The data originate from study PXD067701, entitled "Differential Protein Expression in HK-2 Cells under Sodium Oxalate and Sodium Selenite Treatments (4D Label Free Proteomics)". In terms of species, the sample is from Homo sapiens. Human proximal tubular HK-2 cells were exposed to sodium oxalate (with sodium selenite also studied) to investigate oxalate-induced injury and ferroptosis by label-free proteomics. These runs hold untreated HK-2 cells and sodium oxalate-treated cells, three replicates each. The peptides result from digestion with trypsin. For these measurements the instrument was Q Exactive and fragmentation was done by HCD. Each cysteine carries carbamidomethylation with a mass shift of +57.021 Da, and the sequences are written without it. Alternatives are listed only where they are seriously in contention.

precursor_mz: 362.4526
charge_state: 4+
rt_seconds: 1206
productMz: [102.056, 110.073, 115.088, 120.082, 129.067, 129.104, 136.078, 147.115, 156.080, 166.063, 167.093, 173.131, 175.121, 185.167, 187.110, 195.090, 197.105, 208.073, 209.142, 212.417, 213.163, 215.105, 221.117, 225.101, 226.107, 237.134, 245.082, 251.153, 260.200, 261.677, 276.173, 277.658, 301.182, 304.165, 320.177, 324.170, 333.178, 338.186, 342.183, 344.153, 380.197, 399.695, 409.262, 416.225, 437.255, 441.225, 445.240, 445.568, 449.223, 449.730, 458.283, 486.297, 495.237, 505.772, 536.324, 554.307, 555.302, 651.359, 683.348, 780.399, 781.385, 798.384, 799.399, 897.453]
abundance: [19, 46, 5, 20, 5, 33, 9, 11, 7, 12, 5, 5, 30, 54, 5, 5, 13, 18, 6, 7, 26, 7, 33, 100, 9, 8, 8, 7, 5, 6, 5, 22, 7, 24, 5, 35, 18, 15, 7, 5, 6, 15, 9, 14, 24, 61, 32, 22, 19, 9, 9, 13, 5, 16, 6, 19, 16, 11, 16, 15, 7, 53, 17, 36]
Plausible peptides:
* ISHVIVDEIHER	0.99
Calculated monoisotopic mass: 1445.7627 Da; Precursor error: +12.8 ppm; Share of listed intensity explained: 73%; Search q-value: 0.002; From protein: ATP-dependent RNA helicase A (DHX9, Q08211); Organism: Homo sapiens; Observed mass: 1445.781 Da; Residues the ladder does not order: none
Matched peaks: 102.06: E immonium, 110.07: H immonium, 173.13: a2, 175.12: y1, 185.17: int(VI-CO), 187.11: int(VD-CO), 197.11: int(SH-CO), 213.16: int(VI), 215.11: int(VD), 221.12: y3²⁺, 225.10: int(SH), 245.08: int(DE), 251.15: int(IH), 277.66: y4²⁺, 304.17: y2, 320.18: b3-H2O, 324.17: int(SHV), 333.18: y5-H2O²⁺, 338.19: b3, 342.18: y5²⁺, 380.20: int(EIH), 399.70: y6²⁺, 409.26: a4, 416.23: y10³⁺, 437.26: b4, 441.23: y3, 445.24: y11³⁺, 449.22: y7²⁺, 505.77: y8²⁺, 554.31: y4, 555.30: y9²⁺, 683.35: y5, 798.38: y6, 897.45: y7